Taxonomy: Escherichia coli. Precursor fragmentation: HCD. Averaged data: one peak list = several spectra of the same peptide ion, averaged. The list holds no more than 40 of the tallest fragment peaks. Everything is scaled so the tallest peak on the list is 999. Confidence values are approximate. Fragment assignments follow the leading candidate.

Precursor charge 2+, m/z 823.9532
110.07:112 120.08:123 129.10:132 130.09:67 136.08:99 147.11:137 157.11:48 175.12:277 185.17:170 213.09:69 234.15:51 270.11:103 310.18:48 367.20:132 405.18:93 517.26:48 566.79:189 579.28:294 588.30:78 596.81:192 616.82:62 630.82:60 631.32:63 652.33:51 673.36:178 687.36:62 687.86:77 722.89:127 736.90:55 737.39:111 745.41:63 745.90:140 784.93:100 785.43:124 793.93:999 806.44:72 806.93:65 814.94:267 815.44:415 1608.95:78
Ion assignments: 175.12 = y1 +R, 157.11 = y1-H2O, 652.33 = y12-H2O 2+, 185.17 = a2, 814.94 = prec-H2O 2+, 815.44 = prec-NH3 2+
Peptide candidates:
1. LVLEVQQQLGGGIVR with a potassium ion in place of a proton (+37.956 Da); the site is not settled - low, 60%
2. RFSLEGGDALIPMLK - very low, 10%
Another sequence also explains some of the peaks.